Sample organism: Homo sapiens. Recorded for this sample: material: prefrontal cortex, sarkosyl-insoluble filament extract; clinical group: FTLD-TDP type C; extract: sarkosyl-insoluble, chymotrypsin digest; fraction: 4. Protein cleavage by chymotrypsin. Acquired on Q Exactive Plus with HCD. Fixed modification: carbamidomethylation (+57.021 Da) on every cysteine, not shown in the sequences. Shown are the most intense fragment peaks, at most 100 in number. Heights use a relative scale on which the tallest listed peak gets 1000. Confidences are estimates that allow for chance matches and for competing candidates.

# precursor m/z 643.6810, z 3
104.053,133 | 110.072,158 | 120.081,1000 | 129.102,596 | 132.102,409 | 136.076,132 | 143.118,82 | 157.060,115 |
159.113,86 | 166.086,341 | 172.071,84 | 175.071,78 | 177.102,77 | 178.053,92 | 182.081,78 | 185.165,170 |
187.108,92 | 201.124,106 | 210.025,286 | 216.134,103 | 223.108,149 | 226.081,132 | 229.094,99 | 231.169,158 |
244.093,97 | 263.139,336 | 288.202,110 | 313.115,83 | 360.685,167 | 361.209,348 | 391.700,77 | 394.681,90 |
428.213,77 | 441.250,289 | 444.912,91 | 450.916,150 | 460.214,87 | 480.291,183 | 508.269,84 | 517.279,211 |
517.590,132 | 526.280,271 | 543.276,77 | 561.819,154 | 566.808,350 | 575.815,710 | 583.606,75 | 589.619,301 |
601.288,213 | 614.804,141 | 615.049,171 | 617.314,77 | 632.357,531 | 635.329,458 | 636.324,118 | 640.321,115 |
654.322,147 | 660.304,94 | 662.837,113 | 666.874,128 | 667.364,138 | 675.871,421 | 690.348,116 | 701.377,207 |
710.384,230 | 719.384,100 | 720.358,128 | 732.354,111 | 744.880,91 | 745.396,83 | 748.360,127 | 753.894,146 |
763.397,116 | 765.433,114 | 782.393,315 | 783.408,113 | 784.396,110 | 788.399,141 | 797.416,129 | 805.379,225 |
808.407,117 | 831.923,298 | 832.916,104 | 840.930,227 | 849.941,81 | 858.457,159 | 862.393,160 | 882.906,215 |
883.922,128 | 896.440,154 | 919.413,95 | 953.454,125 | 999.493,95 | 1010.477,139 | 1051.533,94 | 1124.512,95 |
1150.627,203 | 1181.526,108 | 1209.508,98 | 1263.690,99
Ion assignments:
132.102  y1
231.169  y2
480.291  b4
361.209  b7++
1051.533  b10
526.280  b10++
1150.627  b11
575.815  b11++
1263.690  b12
632.357  b12++
675.871  b13++
719.384  b14++
849.941  b17++
517.279  b10-H2O++
566.808  b11-H2O++
666.874  b13-H2O++
667.364  b13-NH3++
710.384  b14-H2O++
753.894  b15-H2O++
797.416  b16-H2O++
840.930  b17-H2O++
110.072  imm(H)
Proposed peptide: KTIHPSGQTTVISSSSSVL, probability 99%
Chemical formula: C82H141N23O30 | Precursor mass error: -0.2 ppm | Share of listed intensity explained: 30% | Bonds covered: 9 of 18 | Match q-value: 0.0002 | Source protein: BCAS3 microtubule associated cell migration factor (BCAS3, Q9H6U6)